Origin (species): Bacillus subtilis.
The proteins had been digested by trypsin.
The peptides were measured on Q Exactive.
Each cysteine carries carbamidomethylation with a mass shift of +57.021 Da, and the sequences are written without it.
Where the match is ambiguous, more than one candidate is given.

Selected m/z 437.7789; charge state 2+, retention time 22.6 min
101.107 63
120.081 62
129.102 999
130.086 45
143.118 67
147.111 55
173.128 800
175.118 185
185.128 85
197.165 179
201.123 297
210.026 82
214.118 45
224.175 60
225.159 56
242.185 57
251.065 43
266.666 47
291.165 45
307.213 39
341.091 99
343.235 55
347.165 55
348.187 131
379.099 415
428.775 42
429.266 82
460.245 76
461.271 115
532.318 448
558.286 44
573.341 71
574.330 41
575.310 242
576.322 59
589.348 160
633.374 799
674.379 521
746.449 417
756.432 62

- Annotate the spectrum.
  y1 (175.118), y4 (532.318), y4²⁺ (266.666), y5 (633.374), y6 (746.449), b2 (242.185), b3 (343.235), b2-H2O (224.175), b2-NH3 (225.159), a1 (101.107), p-H2O²⁺ (428.775), p-NH3²⁺ (429.266), immonium F (120.081)

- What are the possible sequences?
  KITPIFR
Probability correct: 0.95

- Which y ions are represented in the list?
  y1, y4, y5 and y6.

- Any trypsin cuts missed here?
  1 left uncut: after K1.

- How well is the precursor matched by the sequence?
  Referenced to the computed m/z of 437.7791, the error is -0.4 ppm.

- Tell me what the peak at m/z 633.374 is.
  The peak at m/z 633.374 belongs to y5, i.e. the last 5 residues (TPIFR), charge 1+.